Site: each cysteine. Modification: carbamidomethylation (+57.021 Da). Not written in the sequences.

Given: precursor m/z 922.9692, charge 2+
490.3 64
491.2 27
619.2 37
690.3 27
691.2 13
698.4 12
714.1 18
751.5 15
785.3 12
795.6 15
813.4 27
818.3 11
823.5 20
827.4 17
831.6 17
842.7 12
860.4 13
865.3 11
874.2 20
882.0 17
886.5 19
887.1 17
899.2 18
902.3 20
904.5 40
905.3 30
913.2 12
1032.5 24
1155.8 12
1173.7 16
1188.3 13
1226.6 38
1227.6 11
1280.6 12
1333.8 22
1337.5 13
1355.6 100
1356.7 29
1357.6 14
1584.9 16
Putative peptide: LVEAVTEAITQAEPDMK - 90%
PTMs: none | Formula: C79H133N19O29S | Calculated mass: 1843.9237 Da | Matched intensity: 49% | Bond coverage: 5 of 16 | Precursor neutral mass: 1843.924 Da
Marked peaks:
- 1355.6: b13
- 490.3: y4
- 1226.6: b12
- 619.2: y5
- 1356.7: b13 iso1
- 690.3: y6
- 491.2: y4 iso1
- 813.4: b8
- 1032.5: y9
- 902.3: y8-NH3
- 691.2: y6 iso1
- 1227.6: b12 iso1
- 818.3: y7

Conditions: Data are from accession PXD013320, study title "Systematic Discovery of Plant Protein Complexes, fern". Source species: Ceratopteris richardii. The sample: run type: fraction series; material: frond extract; extract: native extract, size exclusion chromatography. Protease for the digest: trypsin. Spectrometer: Orbitrap Fusion. Fragment m/z values are accurate only to about 0.5.